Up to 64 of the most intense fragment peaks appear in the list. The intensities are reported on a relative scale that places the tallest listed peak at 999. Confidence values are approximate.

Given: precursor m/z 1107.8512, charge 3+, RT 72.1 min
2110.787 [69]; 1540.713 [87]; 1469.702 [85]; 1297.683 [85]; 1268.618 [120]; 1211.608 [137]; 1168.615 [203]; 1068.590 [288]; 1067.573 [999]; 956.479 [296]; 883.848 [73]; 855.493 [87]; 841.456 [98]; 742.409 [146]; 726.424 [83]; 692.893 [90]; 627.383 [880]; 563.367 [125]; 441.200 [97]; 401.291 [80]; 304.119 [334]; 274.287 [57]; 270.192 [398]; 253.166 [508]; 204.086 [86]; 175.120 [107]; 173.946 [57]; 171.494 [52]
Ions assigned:
ion	m/z
y1	175.120
b2-NH3	253.166
b2	270.192
y3	401.291
PDLD internal	441.200
b5	563.367
y5	627.383
b6	726.424
y6	742.409
b7	841.456
y7	855.493
b8	956.479
y9	1067.573
y10	1168.615
b11	1211.608
b12	1268.618
y11	1297.683
y13	1469.702
Proposed peptide: LRPPVYDDGPTGPDGEDAGDETPDLDPELLR
Conf.: firm
Competing matches: n/a
Modifications: none | Protein match: Proprotein convertase subtilisin/kexin type 1 inhibitor (PCSK1N, F6Q794) | Observed mass: 3320.532 Da | Order not fixed by the main ion series: L1-R2, P3-V5, G9-T11, P13-A18, G19-D20, P23-D24, P27-E28

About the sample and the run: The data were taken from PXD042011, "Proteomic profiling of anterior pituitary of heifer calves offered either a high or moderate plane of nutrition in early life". The biological material was derived from Bos taurus. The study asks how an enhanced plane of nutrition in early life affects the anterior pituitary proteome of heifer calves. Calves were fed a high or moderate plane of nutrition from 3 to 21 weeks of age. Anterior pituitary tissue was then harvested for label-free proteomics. Enzyme used for proteolysis: trypsin. Which instrument and fragmentation? Q Exactive HF and HCD.